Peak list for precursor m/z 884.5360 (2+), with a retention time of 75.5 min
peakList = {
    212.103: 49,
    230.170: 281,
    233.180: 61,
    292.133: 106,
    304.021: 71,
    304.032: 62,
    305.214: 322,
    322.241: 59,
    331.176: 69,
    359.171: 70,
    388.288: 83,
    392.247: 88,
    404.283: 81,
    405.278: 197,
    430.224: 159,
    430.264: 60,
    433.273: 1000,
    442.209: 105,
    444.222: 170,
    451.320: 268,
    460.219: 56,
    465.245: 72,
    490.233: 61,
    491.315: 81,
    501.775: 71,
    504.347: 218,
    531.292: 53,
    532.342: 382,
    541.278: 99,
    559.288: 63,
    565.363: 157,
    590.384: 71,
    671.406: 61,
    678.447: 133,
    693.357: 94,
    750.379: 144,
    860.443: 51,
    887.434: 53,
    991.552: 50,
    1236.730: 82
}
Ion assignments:
- 212.103: internal PGG
- 305.214: whole tag
- 359.171: internal PGGF
- 405.278: a1
- 433.273: b1
- 451.320: y1
- 460.219: internal PGGFT
- 504.347: a2
- 532.342: b2
- 559.288: internal PGGFTV
- 565.363: y2
- 678.447: y3
- 991.552: b7
- 1236.730: y9
Best match: (+304.21)-QVPGGFTVINK(+304.21)
Confidence: confident
Other contenders: none in contention
Mods: a TMTpro tag on the N-terminus and a TMTpro tag on K11
Elemental formula: C69[13C]14H136N16[15N]4O21
Calculated mass: 1767.0540 Da
Precursor error: +1.9 ppm
Explained intensity: 56%
Backbone bonds with an ion: 6 of 10
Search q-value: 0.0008
Protein match: Homogentisate 1,2-dioxygenase (Hgd, A6IR88)
Location: 238-248
Organism: Rattus norvegicus
Precursor neutral mass: 1767.057 Da
Order taken from the database: P3-T7

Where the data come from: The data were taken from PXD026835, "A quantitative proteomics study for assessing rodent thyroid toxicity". Sample organism: Rattus norvegicus. Experimental condition: strain: Wistar (RjHan:WI), male; material: liver; fraction: 1. Protease used: trypsin. The fragmentation method was HCD, and the measurements were made on Q Exactive HF.